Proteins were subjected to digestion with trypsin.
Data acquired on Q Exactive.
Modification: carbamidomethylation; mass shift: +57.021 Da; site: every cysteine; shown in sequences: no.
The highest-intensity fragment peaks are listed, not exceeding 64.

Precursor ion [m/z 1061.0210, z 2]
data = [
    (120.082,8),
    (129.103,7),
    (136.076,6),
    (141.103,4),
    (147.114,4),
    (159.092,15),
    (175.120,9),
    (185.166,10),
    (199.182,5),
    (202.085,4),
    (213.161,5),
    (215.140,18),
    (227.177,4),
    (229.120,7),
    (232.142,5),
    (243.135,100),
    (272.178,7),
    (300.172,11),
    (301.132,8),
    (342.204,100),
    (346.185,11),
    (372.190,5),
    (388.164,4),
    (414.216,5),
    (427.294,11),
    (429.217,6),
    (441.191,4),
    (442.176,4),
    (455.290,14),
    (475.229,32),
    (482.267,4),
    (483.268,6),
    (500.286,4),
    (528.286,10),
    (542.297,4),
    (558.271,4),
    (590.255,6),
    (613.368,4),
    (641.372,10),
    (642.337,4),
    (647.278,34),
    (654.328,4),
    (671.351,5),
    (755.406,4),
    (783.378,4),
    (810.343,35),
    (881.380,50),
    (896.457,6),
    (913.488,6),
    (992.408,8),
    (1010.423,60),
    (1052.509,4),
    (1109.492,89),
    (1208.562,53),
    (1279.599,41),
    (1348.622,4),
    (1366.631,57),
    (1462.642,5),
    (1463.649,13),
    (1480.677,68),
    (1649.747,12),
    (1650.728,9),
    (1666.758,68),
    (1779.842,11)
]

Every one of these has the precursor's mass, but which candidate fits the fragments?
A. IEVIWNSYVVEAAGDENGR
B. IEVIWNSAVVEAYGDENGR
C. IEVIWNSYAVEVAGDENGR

Choice B, IEVIWNSAVVEAYGDENGR.

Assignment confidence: 99%
Matched peaks: {"136.076": "immonium Y", "159.092": "immonium W", "175.120": "y1", "185.166": "internal VI-CO", "202.085": "internal NS", "213.161": "internal VI", "215.140": "a2", "229.120": "internal EV", "232.142": "y2", "243.135": "b2", "272.178": "internal IW-CO", "300.172": "internal IW", "301.132": "internal WN", "342.204": "b3", "346.185": "y3", "372.190": "internal NSAV", "388.164": "internal WNS", "414.216": "internal IWN", "427.294": "a4", "455.290": "b4", "475.229": "y4", "528.286": "internal EVIW", "590.255": "y5", "641.372": "b5", "647.278": "y6", "755.406": "b6", "810.343": "y7", "881.380": "y8", "896.457": "b8-NH3", "913.488": "b8", "992.408": "y9-H2O", "1010.423": "y9", "1052.509": "prec-NH3²⁺", "1109.492": "y10", "1208.562": "y11", "1279.599": "y12", "1348.622": "y13-H2O", "1366.631": "y13", "1463.649": "y14-NH3", "1480.677": "y14", "1666.758": "y15", "1779.842": "y16"}